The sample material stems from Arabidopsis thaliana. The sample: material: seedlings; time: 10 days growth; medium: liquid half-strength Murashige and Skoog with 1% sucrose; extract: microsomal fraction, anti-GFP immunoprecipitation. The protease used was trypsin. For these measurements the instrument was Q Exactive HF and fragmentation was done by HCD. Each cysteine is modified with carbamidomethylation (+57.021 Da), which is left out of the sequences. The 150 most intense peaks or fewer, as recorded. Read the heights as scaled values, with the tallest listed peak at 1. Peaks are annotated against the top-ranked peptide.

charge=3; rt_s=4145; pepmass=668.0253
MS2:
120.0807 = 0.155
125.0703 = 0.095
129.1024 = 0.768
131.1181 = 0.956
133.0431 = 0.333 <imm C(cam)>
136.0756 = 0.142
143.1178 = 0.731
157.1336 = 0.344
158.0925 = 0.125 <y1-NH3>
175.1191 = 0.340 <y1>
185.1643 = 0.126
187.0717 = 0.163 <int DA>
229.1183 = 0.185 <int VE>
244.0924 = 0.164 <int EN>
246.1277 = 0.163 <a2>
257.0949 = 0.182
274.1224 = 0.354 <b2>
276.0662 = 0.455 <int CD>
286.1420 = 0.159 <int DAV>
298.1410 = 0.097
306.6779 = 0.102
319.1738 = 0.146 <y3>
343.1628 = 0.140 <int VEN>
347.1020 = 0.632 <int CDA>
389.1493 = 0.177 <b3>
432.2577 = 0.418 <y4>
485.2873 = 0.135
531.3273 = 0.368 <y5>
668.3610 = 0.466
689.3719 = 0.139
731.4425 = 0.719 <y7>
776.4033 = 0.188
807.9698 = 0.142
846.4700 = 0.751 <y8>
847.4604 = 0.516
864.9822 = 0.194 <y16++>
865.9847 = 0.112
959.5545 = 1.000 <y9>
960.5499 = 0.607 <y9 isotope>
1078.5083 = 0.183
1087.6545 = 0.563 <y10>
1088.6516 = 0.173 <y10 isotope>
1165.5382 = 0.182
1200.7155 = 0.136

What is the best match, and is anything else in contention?
1. LCDAVENLKLDSIVLGSR - near certain, 99%